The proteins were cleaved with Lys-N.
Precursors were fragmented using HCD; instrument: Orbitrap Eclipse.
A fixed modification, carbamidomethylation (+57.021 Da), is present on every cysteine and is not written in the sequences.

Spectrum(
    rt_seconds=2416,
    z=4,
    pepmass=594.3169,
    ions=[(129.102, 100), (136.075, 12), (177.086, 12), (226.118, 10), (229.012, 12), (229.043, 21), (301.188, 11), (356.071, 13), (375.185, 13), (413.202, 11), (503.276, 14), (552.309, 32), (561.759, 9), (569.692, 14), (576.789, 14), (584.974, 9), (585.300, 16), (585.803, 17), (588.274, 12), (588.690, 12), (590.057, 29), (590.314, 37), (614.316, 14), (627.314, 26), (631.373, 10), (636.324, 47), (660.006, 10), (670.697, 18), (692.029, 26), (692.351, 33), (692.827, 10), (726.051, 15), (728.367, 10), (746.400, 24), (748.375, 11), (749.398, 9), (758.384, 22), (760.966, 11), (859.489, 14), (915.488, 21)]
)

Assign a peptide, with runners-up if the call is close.
KATPM[Oxidation]PSRPSTTPFIDKKPTSA
Estimated probability: 99%

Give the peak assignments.
y2: 177.086
y4: 375.185
y5: 503.276
y6: 631.373
y7: 746.400
y8: 859.489
y10(2+): 552.309
y17(2+): 915.488
y19(3+): 692.029
y21(3+): 749.398
b3: 301.188
b11(2+): 585.803
b12(2+): 636.324
b14(2+): 758.384
b11-H2O(2+): 576.789
b12-H2O(2+): 627.314
parent-NH3(4+): 590.057

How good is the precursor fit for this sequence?
Expected m/z 594.3163; deviation +1.0 ppm.

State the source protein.
Microtubule-associated protein 4 (MAP4, P27816), residues 890 to 911.